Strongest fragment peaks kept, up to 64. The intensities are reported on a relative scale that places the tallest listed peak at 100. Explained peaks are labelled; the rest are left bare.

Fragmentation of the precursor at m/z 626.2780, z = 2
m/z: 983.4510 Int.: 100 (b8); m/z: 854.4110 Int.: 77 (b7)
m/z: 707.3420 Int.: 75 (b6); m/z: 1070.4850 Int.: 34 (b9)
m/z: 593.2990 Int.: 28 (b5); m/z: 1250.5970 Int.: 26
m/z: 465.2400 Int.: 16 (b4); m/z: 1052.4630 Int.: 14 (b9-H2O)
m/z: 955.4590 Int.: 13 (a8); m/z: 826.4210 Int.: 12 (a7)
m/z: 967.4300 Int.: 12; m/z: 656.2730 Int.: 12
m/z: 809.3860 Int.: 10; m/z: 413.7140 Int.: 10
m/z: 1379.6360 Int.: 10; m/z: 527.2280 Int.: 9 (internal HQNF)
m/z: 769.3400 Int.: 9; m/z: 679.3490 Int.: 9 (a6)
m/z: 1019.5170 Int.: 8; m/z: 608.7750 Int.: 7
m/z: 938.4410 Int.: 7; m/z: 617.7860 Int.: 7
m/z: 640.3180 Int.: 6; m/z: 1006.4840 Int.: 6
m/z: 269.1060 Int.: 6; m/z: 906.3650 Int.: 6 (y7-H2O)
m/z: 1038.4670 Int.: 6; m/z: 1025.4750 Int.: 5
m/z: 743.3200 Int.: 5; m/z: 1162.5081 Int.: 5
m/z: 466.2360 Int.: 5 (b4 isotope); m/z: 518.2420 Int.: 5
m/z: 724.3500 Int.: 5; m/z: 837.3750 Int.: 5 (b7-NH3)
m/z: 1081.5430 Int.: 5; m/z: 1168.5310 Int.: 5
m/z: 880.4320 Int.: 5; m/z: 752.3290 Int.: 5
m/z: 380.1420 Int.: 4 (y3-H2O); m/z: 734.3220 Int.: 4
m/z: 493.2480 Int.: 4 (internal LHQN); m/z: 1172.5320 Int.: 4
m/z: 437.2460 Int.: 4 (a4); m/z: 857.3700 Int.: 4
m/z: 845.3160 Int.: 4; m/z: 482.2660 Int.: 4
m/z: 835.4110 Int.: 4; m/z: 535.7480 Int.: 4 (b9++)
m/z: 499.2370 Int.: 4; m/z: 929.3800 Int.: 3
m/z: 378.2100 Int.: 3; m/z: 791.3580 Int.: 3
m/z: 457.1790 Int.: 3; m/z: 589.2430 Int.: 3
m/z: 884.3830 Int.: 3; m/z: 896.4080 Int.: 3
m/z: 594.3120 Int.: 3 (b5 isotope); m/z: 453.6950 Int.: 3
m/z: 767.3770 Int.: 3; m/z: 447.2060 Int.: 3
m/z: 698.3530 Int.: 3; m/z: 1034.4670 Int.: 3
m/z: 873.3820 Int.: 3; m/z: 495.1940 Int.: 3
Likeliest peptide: DVLHQNFESY
Match probability: 99%
Modified residues: none
Formula: C56H78N14O19
Theoretical neutral mass: 1250.5568 Da
Matched intensity: 62%
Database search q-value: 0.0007
Source protein: Tetratricopeptide repeat protein 13 (TTC13, Q8NBP0)
Position in protein: 487-496
Species: Homo sapiens
Order taken from the database: D1-H4

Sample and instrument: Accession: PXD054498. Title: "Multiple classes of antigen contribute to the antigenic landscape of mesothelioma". The sample was obtained from Homo sapiens. Experimental condition: material: pleural effusion cells; clinical group: epithelioid malignant pleural mesothelioma; extract: HLA class I peptides (W6/32 immunoprecipitation). No protease digestion was performed before the peptides were measured. The instrument used was Bruker Daltonics timsTOF series.